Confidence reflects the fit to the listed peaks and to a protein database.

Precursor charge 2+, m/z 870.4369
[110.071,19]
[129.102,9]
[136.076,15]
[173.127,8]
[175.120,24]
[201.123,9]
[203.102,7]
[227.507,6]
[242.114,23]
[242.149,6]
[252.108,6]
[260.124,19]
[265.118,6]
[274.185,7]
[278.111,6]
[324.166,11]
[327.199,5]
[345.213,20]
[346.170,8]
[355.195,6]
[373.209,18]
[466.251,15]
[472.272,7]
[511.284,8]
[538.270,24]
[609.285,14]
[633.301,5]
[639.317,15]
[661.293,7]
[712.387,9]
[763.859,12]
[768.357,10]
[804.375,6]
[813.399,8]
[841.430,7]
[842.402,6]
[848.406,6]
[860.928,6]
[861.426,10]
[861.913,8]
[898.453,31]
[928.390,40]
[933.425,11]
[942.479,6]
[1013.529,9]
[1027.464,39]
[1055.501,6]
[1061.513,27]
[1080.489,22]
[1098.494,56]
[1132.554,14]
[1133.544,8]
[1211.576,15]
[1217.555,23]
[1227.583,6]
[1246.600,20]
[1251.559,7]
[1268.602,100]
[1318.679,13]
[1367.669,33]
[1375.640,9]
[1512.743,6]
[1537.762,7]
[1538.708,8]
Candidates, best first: {"TTGLVGLAVC[Carbamidomethyl]ETPHER": "near certain, 99%"}
Mods: carbamidomethylation on C10
Elemental formula: C73H122N22O25S
Cleavages seen: 12 of 15
Protein: NADH dehydrogenase [ubiquinone] 1 alpha subcomplex subunit 5 (NDUFA5, P23935)
Protein positions: 8-23
Neutral mass: 1738.859 Da
What each peak is:
[110.071,19] Imm-H
[129.102,9] none
[136.076,15] none
[173.127,8] none
[175.120,24] y1
[201.123,9] none
[203.102,7] b2
[227.507,6] none
[242.114,23] b3-18
[242.149,6] internal GLA
[252.108,6] none
[260.124,19] b3
[265.118,6] none
[274.185,7] none
[278.111,6] none
[324.166,11] none
[327.199,5] internal GLVG
[345.213,20] a4
[346.170,8] none
[355.195,6] b4-18
[373.209,18] b4
[466.251,15] none
[472.272,7] b5
[511.284,8] b6-18
[538.270,24] y4
[609.285,14] none
[633.301,5] none
[639.317,15] y5
[661.293,7] none
[712.387,9] none
[763.859,12] none
[768.357,10] y6
[804.375,6] none
[813.399,8] none
[841.430,7] none
[842.402,6] none
[848.406,6] none
[860.928,6] none
[861.426,10] precursor-18(2+)
[861.913,8] precursor-17(2+)
[898.453,31] none
[928.390,40] y7
[933.425,11] none
[942.479,6] none
[1013.529,9] none
[1027.464,39] y8
[1055.501,6] none
[1061.513,27] none
[1080.489,22] y9-18
[1098.494,56] y9
[1132.554,14] none
[1133.544,8] none
[1211.576,15] y10
[1217.555,23] none
[1227.583,6] none
[1246.600,20] none
[1251.559,7] y11-17
[1268.602,100] y11
[1318.679,13] none
[1367.669,33] y12
[1375.640,9] none
[1512.743,6] none
[1537.762,7] y14
[1538.708,8] none

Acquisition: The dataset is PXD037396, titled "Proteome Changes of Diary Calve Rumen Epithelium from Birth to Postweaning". Origin (species): Bos taurus. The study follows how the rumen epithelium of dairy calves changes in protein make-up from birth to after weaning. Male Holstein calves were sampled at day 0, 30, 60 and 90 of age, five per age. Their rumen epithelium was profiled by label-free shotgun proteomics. Digested with trypsin. The peptide ions were fragmented by HCD; the mass spectrometer was Q Exactive HF.